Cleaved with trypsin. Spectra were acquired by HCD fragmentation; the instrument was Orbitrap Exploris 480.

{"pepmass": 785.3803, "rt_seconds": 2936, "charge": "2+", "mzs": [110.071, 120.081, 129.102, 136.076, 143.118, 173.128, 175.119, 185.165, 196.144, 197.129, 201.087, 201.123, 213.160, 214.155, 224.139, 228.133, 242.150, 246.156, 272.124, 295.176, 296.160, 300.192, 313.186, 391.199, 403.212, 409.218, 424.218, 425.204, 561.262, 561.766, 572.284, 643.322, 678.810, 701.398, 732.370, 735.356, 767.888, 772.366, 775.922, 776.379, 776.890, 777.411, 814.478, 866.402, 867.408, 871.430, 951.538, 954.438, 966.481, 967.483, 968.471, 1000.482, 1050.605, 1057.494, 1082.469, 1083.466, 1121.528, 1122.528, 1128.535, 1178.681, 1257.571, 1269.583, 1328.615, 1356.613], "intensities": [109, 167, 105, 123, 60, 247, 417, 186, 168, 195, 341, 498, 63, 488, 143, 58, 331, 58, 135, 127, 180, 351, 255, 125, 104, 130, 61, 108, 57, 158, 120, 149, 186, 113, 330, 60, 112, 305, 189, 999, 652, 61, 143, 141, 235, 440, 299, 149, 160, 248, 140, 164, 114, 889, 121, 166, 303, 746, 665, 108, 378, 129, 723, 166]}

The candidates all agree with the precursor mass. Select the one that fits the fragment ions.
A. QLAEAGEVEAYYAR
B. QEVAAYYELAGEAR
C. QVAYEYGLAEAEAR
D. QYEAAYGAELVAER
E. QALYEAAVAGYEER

Candidate A.

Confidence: 0.99
Interpreted peaks:
| m/z | ion |
|---|---|
| 136.076 | imm(Y) |
| 175.119 | y(1) |
| 201.087 | int. AE |
| 214.155 | a(2) |
| 224.139 | b(2)-H2O |
| 242.150 | b(2) |
| 246.156 | y(2) |
| 272.124 | int. AEA |
| 295.176 | b(3)-H2O |
| 296.160 | b(3)-NH3 |
| 313.186 | b(3) |
| 409.218 | y(3) |
| 424.218 | b(4)-H2O |
| 425.204 | b(4)-NH3 |
| 572.284 | y(4) |
| 643.322 | y(5) |
| 772.366 | y(6) |
| 776.379 | parent-H2O²⁺ |
| 871.430 | y(7) |
| 1000.482 | y(8) |
| 1057.494 | y(9) |
| 1128.535 | y(10) |
| 1257.571 | y(11) |
| 1328.615 | y(12) |